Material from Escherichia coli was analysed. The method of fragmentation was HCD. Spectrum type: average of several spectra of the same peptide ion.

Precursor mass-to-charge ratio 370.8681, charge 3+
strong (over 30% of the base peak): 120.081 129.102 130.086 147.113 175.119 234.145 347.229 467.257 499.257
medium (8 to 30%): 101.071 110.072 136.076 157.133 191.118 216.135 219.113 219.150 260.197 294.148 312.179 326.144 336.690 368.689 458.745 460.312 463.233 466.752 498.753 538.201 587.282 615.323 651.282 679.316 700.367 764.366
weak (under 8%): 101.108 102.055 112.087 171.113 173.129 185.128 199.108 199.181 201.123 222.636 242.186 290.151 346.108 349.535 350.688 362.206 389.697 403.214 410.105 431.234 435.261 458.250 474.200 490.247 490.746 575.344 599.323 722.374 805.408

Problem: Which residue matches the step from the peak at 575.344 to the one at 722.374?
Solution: A difference of 147.030 is observed; it matches methionine (M) with oxidation, residue mass 147.035.

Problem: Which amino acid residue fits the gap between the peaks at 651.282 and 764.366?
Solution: Difference 113.084, in line with leucine or isoleucine (L/I) (residue mass 113.084).

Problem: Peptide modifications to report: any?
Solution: Yes, this peptide has oxidation on M3 and oxidation on M4.

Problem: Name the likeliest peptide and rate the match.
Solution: LKM(+15.99)M(+15.99)DLISK
Conf.: 99%

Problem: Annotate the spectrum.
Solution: 147.11 -> y1, 234.15 -> y2, 347.23 -> y3, 460.31 -> y4, 575.34 -> y5, 722.37 -> y6, 499.26 -> y8++, 242.19 -> b2, 651.28 -> b5, 326.14 -> b5++, 764.37 -> b6, 129.10 -> y1-H2O, 130.09 -> y1-NH3, 216.14 -> y2-H2O, 805.41 -> y7-CH4SO, 467.26 -> y8-CH4SO++, 490.25 -> y8-H2O++, 490.75 -> y8-NH3++, 587.28 -> b5-CH4SO, 700.37 -> b6-CH4SO, 349.54 -> prec-CH4SO+++, 410.11 -> internal M(+15.99)M(+15.99)D, 538.20 -> internal KM(+15.99)M(+15.99)D, 101.11 -> imm K

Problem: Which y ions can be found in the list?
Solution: y1, y2, y3, y4, y5, y6 and y8.

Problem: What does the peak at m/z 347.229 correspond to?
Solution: mz=347.229; ion=y3; description=the last 3 residues (ISK), charge 1+

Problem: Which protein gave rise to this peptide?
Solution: PTS system mannose-specific EIIAB component (manX, P69797), residues 312 to 320.

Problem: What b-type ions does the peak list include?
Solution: b2, b5 and b6.